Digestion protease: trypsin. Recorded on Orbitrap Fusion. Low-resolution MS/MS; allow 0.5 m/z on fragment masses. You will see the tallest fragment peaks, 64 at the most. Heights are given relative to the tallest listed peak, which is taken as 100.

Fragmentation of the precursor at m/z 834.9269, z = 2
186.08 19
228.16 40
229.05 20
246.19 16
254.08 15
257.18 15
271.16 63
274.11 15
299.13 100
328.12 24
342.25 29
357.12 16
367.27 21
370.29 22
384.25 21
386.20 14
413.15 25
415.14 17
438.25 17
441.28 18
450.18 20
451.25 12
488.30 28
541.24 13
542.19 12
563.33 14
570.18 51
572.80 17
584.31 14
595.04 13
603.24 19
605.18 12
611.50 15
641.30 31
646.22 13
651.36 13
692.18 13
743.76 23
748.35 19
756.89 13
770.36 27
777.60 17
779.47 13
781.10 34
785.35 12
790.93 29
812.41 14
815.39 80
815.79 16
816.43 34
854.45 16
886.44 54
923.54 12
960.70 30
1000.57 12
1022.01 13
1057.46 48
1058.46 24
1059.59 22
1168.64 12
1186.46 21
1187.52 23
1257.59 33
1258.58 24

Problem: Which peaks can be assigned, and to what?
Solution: y2 = 246.19, y4 = 488.30, y5 = 603.24, y7 = 815.39, y8 = 886.44, y9 = 1000.57, y10 = 1057.46, y11 = 1186.46, y12 = 1257.59, b3 = 228.16, b4 = 299.13, b10 = 854.45, b8-H2O = 651.36, a4 = 271.16, a5 = 384.25, a7 = 584.31, y10 M+1 = 1058.46, y12 M+1 = 1258.58

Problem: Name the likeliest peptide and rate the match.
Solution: IGGAIAEGNAPDDLEVK
Match confidence: 99%

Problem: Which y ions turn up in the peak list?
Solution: y2, y4, y5, y7, y8, y9, y10, y11 and y12.

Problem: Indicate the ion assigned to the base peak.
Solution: Ion b4 is the peak at m/z 299.13: the first 4 residues (IGGA), charge 1+.

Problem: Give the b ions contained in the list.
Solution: b3, b4 and b10.